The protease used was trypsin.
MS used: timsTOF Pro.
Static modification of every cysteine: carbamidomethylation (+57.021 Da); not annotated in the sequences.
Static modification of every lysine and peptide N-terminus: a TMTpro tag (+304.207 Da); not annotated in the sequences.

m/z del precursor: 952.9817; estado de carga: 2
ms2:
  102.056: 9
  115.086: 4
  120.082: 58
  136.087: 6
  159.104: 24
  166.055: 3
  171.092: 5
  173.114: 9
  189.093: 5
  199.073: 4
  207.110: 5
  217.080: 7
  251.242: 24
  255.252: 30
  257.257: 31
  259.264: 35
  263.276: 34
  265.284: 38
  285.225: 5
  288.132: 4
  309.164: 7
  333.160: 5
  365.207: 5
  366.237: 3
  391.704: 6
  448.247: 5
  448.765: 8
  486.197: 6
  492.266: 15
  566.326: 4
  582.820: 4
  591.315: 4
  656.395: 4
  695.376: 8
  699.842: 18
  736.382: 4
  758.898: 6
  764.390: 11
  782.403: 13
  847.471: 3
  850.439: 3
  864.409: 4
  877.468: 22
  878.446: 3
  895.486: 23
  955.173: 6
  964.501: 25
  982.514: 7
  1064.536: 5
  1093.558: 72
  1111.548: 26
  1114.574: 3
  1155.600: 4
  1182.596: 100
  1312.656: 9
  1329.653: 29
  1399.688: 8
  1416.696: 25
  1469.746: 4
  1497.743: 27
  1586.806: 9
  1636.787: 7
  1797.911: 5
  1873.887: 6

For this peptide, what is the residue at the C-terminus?
That is alanine (A).

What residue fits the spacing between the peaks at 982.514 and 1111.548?
The match is glutamate (E): gap 129.034, residue mass 129.043.

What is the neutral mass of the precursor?
First m/z − 1.00728, then × 2: 1903.949 Da.

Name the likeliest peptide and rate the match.
* NFESLSEAFSVASAAA (secure, 99%)

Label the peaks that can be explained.
  1182.596 b8
  1093.558 b7-H2O
  120.082 immonium F
  1329.653 b9
  1497.743 b11-H2O
  1111.548 b7
  964.501 b6-H2O
  1416.696 b10
  895.486 b5
  877.468 b5-H2O
  782.403 b4
  764.390 b4-H2O
  1312.656 b9-NH3
  102.056 immonium E
  1586.806 b12
  1399.688 b10-NH3
  695.376 b3
  982.514 b6
  217.080 int. ES
  1797.911 b15-H2O
  199.073 int. ES-H2O
  566.326 b2
  878.446 b5-NH3

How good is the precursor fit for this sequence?
Theory gives m/z 952.9817; the error is then 0.0 ppm.

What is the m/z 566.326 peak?
m/z 566.326: b2, the first 2 residues (NF), charge 1+.

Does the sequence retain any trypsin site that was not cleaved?
None.